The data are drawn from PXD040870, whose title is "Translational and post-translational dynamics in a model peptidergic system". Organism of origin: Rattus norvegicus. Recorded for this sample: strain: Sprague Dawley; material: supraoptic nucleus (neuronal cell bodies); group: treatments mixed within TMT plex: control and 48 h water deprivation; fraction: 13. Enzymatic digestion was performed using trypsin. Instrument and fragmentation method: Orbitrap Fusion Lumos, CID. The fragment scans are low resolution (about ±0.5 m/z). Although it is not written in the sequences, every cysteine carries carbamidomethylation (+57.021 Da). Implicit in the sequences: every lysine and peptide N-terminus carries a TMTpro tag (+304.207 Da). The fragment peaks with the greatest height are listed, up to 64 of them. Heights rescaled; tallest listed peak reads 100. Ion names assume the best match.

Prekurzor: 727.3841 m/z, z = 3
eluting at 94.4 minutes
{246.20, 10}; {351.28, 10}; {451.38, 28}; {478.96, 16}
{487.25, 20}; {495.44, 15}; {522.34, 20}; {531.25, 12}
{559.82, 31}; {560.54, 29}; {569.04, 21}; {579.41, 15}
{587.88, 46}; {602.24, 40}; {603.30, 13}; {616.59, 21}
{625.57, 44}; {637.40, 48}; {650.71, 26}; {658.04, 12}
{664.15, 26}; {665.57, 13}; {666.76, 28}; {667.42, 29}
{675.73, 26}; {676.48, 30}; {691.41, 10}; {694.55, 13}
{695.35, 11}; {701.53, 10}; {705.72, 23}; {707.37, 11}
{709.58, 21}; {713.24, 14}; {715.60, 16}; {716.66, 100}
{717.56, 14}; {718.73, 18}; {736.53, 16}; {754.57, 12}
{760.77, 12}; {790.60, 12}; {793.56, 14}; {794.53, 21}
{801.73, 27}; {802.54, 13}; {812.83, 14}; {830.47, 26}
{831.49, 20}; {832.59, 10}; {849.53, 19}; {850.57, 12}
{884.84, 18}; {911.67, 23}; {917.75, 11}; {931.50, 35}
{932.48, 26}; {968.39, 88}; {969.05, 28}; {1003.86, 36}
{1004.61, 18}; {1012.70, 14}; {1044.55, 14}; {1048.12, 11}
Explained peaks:
m/z 246.20: y2+ +AR
m/z 487.25: y4+ +QL
m/z 602.24: y5+ +D
m/z 931.50: y8+ +TVE
m/z 1044.55: y9+ +I
m/z 736.53: b4+
m/z 849.53: b5+ +L
m/z 569.04: b8++ +GTE
m/z 625.57: b9++ +I
m/z 911.67: b14++
m/z 968.39: b15++ +L
m/z 1003.86: b16++ +A
m/z 559.82: b8-H2O++
m/z 716.66: b11-H2O++
m/z 830.47: y7+ or y15++
m/z 603.30: y5+ isotope
m/z 850.57: b5+ isotope
m/z 932.48: y8+ isotope
Plausible peptides:
#1 TDNTLGTEITVEDQLAR	99%
PTMs: only the fixed ones
Chemical formula: C85[13C]7H155N23[15N]2O35
Theoretical neutral mass: 2179.1293 Da
Bond coverage: 9 of 16